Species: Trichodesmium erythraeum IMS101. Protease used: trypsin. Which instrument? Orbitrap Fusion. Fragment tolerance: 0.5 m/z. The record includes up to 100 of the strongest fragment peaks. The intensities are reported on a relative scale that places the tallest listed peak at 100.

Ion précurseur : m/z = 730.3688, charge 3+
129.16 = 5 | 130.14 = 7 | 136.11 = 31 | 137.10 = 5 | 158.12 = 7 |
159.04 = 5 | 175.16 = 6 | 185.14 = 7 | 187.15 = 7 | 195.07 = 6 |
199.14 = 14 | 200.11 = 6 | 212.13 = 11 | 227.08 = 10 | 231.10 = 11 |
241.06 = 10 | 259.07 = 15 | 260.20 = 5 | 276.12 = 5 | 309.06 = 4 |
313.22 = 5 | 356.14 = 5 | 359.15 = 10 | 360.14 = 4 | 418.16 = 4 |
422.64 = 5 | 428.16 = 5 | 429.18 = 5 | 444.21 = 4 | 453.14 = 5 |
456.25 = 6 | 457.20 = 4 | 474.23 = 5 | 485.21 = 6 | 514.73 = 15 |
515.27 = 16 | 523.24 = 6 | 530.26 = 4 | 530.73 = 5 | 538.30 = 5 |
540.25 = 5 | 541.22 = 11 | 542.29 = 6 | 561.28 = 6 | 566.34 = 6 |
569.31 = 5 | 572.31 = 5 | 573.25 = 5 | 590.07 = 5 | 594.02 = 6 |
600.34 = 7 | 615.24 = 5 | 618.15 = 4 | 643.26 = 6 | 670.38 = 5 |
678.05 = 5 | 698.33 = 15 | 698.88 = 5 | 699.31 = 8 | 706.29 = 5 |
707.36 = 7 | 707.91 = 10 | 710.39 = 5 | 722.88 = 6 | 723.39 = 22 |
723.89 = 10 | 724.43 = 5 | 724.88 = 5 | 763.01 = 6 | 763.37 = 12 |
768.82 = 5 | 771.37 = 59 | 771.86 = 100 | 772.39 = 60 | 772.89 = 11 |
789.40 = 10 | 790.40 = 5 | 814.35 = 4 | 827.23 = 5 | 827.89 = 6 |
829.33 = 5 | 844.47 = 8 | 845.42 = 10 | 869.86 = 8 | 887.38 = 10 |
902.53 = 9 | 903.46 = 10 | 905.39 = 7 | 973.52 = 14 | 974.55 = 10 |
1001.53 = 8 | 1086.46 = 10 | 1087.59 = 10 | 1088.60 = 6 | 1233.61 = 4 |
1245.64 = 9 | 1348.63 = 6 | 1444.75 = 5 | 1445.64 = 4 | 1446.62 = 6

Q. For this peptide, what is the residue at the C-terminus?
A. K, that is, lysine.

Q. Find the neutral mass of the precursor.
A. Using (m/z − 1.00728) × 3, the mass is 2188.085 Da.

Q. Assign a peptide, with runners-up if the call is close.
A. EEYPEPPNFIEFRPPTVK, probability 99%

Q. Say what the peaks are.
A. imm(Y) at 136.11, a2 at 231.10, b2-H2O at 241.06, b2 at 259.07, y4 at 444.21, y13(3+) at 514.73, y5-H2O at 523.24, y5 at 541.22, y12(2+) at 723.39, y13(2+) at 771.86, y7 at 844.47, y8 at 973.52, y8+i at 974.55, y9 at 1086.46, y10 at 1233.61, y12 at 1444.75, y12+i at 1445.64

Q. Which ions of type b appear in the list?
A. b2.